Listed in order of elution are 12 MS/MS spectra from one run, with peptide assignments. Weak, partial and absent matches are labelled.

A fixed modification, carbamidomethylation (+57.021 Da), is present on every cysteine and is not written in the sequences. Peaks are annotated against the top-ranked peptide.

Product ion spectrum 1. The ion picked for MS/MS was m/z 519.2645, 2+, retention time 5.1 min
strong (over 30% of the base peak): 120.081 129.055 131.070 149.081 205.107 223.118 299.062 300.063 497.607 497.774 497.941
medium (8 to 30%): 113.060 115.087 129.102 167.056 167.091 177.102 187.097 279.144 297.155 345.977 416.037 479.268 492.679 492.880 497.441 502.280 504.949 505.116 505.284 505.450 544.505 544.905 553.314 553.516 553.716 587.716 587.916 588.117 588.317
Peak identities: nothing assigned
Peptide call: unassigned

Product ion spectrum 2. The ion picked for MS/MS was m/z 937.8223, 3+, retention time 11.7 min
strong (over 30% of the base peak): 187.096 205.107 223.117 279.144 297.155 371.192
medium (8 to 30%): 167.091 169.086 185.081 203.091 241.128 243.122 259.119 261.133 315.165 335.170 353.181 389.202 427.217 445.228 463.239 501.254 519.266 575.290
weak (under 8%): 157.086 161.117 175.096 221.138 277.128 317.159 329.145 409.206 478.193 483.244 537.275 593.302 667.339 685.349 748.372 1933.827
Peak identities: nothing assigned
Peptide call: no reliable match

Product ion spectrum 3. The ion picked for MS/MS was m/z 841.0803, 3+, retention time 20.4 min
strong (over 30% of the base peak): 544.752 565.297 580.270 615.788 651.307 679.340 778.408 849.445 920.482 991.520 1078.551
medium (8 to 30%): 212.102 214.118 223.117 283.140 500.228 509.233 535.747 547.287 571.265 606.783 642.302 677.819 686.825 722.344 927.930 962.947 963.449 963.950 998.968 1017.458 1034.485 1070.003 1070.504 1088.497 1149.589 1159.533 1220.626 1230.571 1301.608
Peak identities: nothing assigned
Peptide call: unidentified

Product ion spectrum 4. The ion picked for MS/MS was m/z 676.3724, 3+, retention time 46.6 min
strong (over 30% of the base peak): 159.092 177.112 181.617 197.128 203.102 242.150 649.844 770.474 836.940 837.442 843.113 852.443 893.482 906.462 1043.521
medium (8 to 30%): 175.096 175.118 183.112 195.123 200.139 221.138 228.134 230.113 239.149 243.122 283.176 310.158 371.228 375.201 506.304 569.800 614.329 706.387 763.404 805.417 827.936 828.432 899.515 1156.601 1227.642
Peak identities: y1 (175.12) | y8 (805.42) | y9 (906.46) | y10 (1043.52) | y11 (1156.60) | y12 (1227.64) | y12^2 (614.33) | y13^2 (649.84) | y14^2 (706.39) | y15^2 (763.40) | y16^2 (836.94) | y17^2 (893.48) | b3 (242.15) | y11-18^2 (569.80) | y16-18^2 (827.94) | y16-17^2 (828.43) | int(NI-28) (200.14) | int(NI) (228.13) | int(TQ) (230.11) | int(LFN) (375.20) | y16^2 13C (837.44)
Peptide call: AAVLFNIAALHTQSGASVTR
Estimated confidence: 99%
Elemental formula: C89H147N27O27; Error: -0.3 ppm; Bonds covered: 11 of 19; Protein's organism: Drosophila melanogaster; Order taken from the database: A1-V3, Q13-T19

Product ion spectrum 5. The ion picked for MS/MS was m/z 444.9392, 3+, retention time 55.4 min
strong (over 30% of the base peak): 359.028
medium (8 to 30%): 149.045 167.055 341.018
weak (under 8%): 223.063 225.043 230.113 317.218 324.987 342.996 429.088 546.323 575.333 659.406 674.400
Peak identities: y3 (317.22) | y5 (546.32) | y6 (659.41) | b4 (575.33) | b5 (674.40)
Peptide call: KWFLVITQLGK
Estimated confidence: 90%
Elemental formula: C66H105N15O14; Error: -0.6 ppm; Bonds covered: 4 of 10; Protein's organism: Drosophila melanogaster; Order taken from the database: K1-L4, T7-Q8, L9-K11

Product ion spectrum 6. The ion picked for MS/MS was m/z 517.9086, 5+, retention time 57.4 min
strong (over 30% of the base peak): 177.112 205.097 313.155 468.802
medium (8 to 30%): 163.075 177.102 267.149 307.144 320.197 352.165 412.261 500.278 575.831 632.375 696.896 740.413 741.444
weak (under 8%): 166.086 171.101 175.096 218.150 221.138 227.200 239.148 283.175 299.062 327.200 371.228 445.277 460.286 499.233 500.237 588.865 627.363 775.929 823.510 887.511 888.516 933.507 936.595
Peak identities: y2 (218.15) | y4 (445.28) | y10^2 (575.83) | y11^2 (632.38) | y12^2 (696.90) | y13^2 (740.41) | y14^2 (775.93) | b8 (823.51) | b8^2 (412.26) | b9 (936.60) | b9^2 (468.80) | b9-17^2 (460.29) | int(VNL) (327.20) | int(IVAS) (371.23)
Peptide call: KSAPARIVIVASELYRLSSVNLAK
Estimated confidence: 90%
Elemental formula: C116H201N33O33; Error: +0.1 ppm; Bonds covered: 9 of 23; Order taken from the database: K1-V8, Y15-V20, N21-L22, A23-K24

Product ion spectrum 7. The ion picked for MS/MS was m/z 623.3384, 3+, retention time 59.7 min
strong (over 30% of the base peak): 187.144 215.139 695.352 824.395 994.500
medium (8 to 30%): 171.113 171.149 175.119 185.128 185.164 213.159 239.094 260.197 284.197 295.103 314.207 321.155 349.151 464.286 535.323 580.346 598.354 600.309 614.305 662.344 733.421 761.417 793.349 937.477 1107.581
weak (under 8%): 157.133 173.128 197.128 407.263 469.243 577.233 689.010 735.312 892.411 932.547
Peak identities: y2 (260.20) | y3 (407.26) | y4 (464.29) | y5 (535.32) | y6 (695.35) | y7 (824.40) | y8 (937.48) | y8^2 (469.24) | y9 (994.50) | y10 (1107.58) | b2 (215.14) | b3 (314.21) | b7 (598.35) | b8 (761.42) | b2-18 (197.13) | b7-18 (580.35) | a2 (187.14) | a8 (733.42) | int(IG) (171.11) | int(LV-28) (185.16) | int(LV) (213.16) | int(IGL) (284.20) | int(GAGY) (349.15)
Peptide call: TLVVGAGYIGLECAGFLK
Estimated confidence: 99%
Elemental formula: C86H138N20O24S; Error: +1.1 ppm; Bonds covered: 12 of 17; Protein's organism: Drosophila melanogaster; Order taken from the database: T1-L2, V4-G7, L17-K18

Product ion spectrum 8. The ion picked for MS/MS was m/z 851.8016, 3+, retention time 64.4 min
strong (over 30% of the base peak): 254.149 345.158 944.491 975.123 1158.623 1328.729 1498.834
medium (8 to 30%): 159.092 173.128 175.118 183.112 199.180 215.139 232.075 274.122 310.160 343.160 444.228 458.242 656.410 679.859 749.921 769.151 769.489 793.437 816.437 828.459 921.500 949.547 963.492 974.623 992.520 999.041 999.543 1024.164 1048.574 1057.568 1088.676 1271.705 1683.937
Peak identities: y7 (816.44) | y9 (944.49) | y10 (1057.57) | y11 (1158.62) | y12 (1271.71) | y13 (1328.73) | y15 (1498.83) | y15^2 (749.92) | y20^2 (999.04) | y21^2 (1048.57) | b2 (274.12) | b3 (345.16) | b4 (458.24) | int(IT) (215.14) | int(CA) (232.08) | int(NDL) (343.16) | int(CAIV) (444.23) | y20^2 13C (999.54)
Peptide call: LCAIVGVNDLGLGITIGAHQSIGFK
Estimated confidence: 90%
Elemental formula: C114H189N31O33S; Error: +1.8 ppm; Bonds covered: 11 of 24; Order taken from the database: L1-C2, G6-L10, G11-L12, G17-A18, H19-K25

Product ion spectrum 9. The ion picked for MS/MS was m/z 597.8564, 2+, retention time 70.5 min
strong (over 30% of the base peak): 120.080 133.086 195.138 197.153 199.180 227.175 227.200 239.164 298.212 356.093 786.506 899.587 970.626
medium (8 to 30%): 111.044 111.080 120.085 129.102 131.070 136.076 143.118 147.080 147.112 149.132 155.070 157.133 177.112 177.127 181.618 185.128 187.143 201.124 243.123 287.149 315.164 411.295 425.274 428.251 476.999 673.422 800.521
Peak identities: nothing assigned
Peptide call: no peptide assigned

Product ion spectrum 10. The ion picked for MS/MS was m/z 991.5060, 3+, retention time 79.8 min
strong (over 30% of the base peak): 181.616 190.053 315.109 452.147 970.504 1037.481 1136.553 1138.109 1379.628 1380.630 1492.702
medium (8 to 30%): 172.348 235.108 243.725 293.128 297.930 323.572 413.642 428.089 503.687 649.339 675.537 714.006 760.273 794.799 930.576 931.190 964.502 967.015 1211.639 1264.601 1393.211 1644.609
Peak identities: y5 (649.34) | y8 (1037.48) | y9 (1136.55) | y10 (1264.60) | y11 (1379.63) | y12 (1492.70) | y20^2 (1138.11) | y21^2 (1211.64) | b1 (190.05) | b3 (452.15) | y11 13C (1380.63)
Peptide call: (ac)-M(ox)FDVFGSVKGLLKIDQVCIDNNVFR
Estimated confidence: 90%
Elemental formula: C133H210N34O39S2; Error: +0.9 ppm; Bonds covered: 10 of 24; Protein's organism: Drosophila melanogaster; Order taken from the database: F2-D3, G6-K13, C18-D20, N21-R25

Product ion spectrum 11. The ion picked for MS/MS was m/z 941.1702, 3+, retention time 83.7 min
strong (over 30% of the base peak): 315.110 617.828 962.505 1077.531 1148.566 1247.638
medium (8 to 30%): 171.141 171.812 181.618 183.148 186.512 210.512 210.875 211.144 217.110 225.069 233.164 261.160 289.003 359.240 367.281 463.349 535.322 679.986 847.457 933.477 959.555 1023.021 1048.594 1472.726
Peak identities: y3 (359.24) | y9 (962.51) | y10 (1077.53) | y11 (1148.57) | y12 (1247.64) | b2 (261.16) | b8 (959.56) | b11^2 (617.83) | a2 (233.16)
Peptide call: IFTIEKNIGM(ox)AVAGLVADGNFVADIAR
Estimated confidence: 90%
Elemental formula: C126H205N33O38S; Error: +1.5 ppm; Bonds covered: 8 of 26; Protein's organism: Drosophila melanogaster; Order taken from the database: I1-F2, T3-I8, G9-A11, V12-L15, G19-D24, I25-R27

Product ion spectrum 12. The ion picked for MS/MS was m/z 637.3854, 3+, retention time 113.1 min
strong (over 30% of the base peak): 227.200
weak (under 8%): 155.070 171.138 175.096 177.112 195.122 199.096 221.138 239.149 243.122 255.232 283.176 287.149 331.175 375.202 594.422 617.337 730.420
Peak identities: y7 (617.34) | y8 (730.42)
Peptide call: GGILATIASLALVIGSGAVAR
Estimated confidence: 60%
Not ruled out: something unlisted [40%]

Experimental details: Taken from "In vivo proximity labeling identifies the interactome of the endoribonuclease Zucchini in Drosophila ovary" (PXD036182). The sample is from Drosophila melanogaster. TurboID proximity labeling in Drosophila ovaries was used to map the proximal proteome of the piRNA biogenesis endoribonuclease Zucchini (Zuc). Biotinylated peptides from ovaries expressing Zuc-TurboID were compared with a control TurboID construct, here a nuclear export signal (NES) TurboID. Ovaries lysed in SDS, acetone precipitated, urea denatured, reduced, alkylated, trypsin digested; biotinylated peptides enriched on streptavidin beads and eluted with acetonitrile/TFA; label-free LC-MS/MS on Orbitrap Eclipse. Sample conditions: material: ovary; extract: streptavidin-enriched biotinylated peptides. The digesting enzyme was trypsin. The instrument in this experiment was Orbitrap Eclipse; ions were fragmented by HCD.